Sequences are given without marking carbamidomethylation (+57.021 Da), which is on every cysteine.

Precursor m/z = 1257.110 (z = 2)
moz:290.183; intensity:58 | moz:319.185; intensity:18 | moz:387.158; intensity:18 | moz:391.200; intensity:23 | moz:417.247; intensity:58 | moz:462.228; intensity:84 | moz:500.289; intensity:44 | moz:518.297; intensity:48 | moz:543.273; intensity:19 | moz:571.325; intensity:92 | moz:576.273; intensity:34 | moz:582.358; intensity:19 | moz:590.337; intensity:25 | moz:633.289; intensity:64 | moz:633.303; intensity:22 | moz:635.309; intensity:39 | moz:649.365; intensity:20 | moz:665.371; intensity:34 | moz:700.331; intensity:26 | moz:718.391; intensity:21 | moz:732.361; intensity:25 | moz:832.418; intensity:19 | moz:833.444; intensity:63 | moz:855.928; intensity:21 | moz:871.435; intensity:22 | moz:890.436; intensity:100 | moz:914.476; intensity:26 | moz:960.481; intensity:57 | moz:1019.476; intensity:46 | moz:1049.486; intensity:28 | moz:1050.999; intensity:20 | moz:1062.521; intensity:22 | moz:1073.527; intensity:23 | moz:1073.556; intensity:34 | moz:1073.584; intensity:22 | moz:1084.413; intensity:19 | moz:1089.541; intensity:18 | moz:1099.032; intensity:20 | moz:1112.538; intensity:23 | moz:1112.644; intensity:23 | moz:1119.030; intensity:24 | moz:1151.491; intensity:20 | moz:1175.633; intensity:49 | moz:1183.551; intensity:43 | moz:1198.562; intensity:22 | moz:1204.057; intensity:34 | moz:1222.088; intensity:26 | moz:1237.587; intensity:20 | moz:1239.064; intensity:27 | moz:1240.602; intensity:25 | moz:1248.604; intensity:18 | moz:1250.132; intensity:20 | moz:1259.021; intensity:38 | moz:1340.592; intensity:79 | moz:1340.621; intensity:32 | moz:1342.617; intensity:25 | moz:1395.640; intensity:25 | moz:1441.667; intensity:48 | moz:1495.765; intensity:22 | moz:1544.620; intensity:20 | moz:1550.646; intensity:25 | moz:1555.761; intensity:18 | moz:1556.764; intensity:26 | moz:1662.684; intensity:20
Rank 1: no reliable match
Neutral mass: 2512.205 Da

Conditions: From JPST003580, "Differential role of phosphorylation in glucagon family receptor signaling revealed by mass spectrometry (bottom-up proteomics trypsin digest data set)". The sample was obtained from Homo sapiens. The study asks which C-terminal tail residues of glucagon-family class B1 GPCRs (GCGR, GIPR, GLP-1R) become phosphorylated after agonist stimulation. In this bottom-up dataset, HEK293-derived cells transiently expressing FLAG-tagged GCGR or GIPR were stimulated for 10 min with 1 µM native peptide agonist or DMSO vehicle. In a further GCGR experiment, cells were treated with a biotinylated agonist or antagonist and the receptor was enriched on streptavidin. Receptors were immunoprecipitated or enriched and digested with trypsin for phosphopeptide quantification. Sample conditions: strain: FreeStyle 293-F; material: cells; treatment: vehicle (DMSO); time: 10 min. Digestion protease: trypsin.